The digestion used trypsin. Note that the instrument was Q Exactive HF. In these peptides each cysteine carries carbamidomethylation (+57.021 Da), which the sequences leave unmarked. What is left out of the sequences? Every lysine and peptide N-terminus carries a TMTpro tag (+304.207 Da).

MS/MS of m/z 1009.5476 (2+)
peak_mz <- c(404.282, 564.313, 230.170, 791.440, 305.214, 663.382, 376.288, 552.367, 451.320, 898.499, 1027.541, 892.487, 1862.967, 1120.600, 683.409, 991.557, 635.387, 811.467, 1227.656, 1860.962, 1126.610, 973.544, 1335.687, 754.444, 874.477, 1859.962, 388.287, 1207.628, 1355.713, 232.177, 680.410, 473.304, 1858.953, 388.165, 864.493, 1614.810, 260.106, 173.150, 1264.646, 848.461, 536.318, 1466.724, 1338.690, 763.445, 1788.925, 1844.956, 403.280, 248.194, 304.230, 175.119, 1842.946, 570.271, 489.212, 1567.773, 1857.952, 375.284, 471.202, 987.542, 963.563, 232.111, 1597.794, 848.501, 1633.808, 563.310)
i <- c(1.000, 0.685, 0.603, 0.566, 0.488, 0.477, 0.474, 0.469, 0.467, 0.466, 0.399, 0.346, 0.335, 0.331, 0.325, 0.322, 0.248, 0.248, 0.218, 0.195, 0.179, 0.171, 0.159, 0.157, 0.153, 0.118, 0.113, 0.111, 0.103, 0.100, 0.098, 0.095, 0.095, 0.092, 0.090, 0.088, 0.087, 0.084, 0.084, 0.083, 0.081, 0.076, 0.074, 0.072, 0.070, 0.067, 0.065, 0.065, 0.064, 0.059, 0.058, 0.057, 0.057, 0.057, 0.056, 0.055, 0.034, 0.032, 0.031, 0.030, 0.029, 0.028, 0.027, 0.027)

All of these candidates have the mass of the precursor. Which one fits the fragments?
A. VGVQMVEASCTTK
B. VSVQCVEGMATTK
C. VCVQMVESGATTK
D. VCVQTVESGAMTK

Answer: D

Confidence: 99%
Assigned peaks:
* 232.11 = int. CV-CO
* 260.11 = int. CV
* 305.21 = whole tag
* 376.29 = a1
* 388.17 = int. CVQ
* 404.28 = b1
* 451.32 = y1
* 489.21 = int. CVQT
* 536.32 = a2
* 552.37 = y2
* 564.31 = b2
* 635.39 = a3
* 663.38 = b3
* 683.41 = y3
* 754.44 = y4
* 763.45 = a4
* 791.44 = b4
* 811.47 = y5
* 864.49 = a5
* 874.48 = b5-H2O
* 892.49 = b5
* 898.50 = y6
* 963.56 = a6
* 973.54 = b6-H2O
* 991.56 = b6
* 1027.54 = y7
* 1120.60 = b7
* 1126.61 = y8
* 1207.63 = b8
* 1227.66 = y9
* 1264.65 = b9
* 1335.69 = b10
* 1338.69 = y10-NH3
* 1355.71 = y10
* 1466.72 = b11
* 1567.77 = b12
* 1597.79 = y12-NH3
* 1614.81 = y12